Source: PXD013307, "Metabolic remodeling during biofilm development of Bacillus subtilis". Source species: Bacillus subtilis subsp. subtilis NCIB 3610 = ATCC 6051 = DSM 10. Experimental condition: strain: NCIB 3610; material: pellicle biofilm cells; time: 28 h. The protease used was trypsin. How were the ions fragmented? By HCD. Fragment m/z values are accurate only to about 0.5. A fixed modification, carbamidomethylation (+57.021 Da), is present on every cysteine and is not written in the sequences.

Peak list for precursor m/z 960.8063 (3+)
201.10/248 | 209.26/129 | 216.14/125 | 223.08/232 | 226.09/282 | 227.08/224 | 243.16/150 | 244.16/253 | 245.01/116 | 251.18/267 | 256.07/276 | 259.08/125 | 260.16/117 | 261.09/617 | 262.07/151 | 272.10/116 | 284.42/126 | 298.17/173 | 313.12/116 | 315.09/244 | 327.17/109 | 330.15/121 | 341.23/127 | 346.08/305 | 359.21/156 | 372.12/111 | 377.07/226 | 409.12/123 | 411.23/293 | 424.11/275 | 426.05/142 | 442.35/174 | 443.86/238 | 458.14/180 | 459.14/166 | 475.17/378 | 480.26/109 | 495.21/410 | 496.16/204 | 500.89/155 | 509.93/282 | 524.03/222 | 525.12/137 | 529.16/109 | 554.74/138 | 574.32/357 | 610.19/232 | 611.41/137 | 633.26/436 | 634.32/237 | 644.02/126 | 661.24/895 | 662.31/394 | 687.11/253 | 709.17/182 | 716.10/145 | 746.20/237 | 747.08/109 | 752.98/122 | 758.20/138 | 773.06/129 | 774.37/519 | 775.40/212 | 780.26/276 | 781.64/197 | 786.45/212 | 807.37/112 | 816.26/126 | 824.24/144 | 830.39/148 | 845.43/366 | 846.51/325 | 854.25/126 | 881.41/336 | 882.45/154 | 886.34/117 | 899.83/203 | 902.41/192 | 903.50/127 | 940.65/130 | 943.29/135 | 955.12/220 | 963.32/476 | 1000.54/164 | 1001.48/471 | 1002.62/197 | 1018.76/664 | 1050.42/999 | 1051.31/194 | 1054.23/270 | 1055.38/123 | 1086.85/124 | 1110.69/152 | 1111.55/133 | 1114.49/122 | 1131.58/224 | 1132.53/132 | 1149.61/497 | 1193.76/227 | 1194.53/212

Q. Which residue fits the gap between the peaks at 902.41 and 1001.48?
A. They sit 99.07 apart, and that matches valine (V) (residue mass 99.07).

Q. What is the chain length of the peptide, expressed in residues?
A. A total of 26 residues.

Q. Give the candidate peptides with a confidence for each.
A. {"(-17.03)-QIGELHLAGVCTDICVLHTAVDAYNK": "99%"}

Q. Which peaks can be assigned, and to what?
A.
661.24,b6
1018.76,y18^2
261.09,y2
774.37,b7
1001.48,b10
633.26,a6
495.21,y4
662.31,b6 iso1
845.43,b8
574.32,y15^3
881.41,y8
411.23,b4
780.26,y7
424.11,y3
1054.23,y19^2
610.19,y5
1193.76,b22^2
1131.58,y10
775.40,b7 iso1
1002.62,b10 iso1
902.41,b9
1000.54,b18^2 or y9-H2O
882.45,y8 iso1
1110.69,y20^2
1132.53,y10 iso1
940.65,y16^2
903.50,b9 iso1
1114.49,y10-NH3

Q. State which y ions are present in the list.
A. y2, y3, y4, y5, y7, y8, y10, y15, y16, y18, y19 and y20.

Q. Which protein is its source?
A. Uncharacterized isochorismatase family protein PncA (pncA, O32091), residues 122 to 147.

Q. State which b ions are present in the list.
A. b4, b6, b7, b8, b9, b10 and b22.

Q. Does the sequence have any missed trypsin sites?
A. Zero missed sites.